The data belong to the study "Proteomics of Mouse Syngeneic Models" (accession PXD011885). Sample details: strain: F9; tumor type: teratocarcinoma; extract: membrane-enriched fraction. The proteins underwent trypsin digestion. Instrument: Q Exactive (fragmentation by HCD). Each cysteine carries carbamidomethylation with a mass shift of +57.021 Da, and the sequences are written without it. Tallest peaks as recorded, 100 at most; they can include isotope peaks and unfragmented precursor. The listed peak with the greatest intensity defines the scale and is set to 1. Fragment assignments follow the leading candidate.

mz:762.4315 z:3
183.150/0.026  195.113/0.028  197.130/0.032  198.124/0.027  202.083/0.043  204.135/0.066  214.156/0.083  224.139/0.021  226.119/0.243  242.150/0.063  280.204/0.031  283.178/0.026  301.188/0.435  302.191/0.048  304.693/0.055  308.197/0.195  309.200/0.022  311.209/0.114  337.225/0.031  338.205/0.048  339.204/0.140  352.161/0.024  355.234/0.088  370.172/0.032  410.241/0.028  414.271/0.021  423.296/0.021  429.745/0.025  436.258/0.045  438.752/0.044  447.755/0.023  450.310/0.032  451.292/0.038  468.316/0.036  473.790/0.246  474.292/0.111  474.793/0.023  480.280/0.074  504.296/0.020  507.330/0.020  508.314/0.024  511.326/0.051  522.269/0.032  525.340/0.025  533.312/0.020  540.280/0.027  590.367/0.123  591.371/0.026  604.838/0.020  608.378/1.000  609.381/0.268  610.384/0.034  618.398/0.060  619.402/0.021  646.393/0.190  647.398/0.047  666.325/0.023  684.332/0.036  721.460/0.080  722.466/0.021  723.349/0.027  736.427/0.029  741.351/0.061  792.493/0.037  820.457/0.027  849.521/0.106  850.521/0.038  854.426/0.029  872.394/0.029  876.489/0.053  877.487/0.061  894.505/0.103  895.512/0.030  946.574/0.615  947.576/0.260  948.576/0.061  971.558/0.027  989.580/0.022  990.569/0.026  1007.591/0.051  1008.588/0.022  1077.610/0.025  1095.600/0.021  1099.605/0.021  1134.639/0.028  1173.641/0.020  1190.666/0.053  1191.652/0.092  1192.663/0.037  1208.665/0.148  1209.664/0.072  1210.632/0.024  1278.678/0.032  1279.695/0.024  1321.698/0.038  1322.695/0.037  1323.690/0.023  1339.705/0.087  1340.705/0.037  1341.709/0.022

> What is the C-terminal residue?
Residue: lysine (K).

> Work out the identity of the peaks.
204.135 (y2), 301.188 (y3), 414.271 (y4), 511.326 (y5), 608.378 (y6), 304.693 (y6²⁺), 721.460 (y7), 792.493 (y8), 849.521 (y9), 946.574 (y10), 473.790 (y10²⁺), 1077.610 (y11), 1134.639 (y12), 1191.652 (y13), 1278.678 (y14), 242.150 (b2), 355.234 (b3), 468.316 (b4), 525.340 (b5), 894.505 (b9), 1007.591 (b10), 1208.665 (b13), 1339.705 (b14), 283.178 (y3-H2O), 224.139 (b2-H2O), 337.225 (b3-H2O), 338.205 (b3-NH3), 450.310 (b4-H2O), 451.292 (b4-NH3), 507.330 (b5-H2O), 508.314 (b5-NH3), 820.457 (b8-NH3), 876.489 (b9-H2O), 877.487 (b9-NH3), 989.580 (b10-H2O), 990.569 (b10-NH3), 1321.698 (b14-H2O), 214.156 (a2), 195.113 (int(PP)), 202.083 (int(SGG)), 226.119 (int(PGA)), 308.197 (int(LPP)), 339.204 (int(PGAL)), 370.172 (int(GPNT)), 436.258 (int(PGALP)), 533.312 (int(PGALPP)), 302.191 (y3+i), 309.200 (int(LPP)+i), 474.292 (y10²⁺+i), 474.793 (y10²⁺+2i), 609.381 (y6+i), 610.384 (y6+2i), 722.466 (y7+i), 850.521 (y9+i), 895.512 (b9+i), 947.576 (y10+i), 948.576 (y10+2i), 1008.588 (b10+i), 1192.663 (y13+i), 1209.664 (b13+i), 1322.695 (b14-H2O+i), 1323.690 (b14-H2O+2i), 1340.705 (b14+i), 1341.709 (b14+2i)

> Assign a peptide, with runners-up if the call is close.
* QILLGPNTGLSGGMPGALPPLPGK - high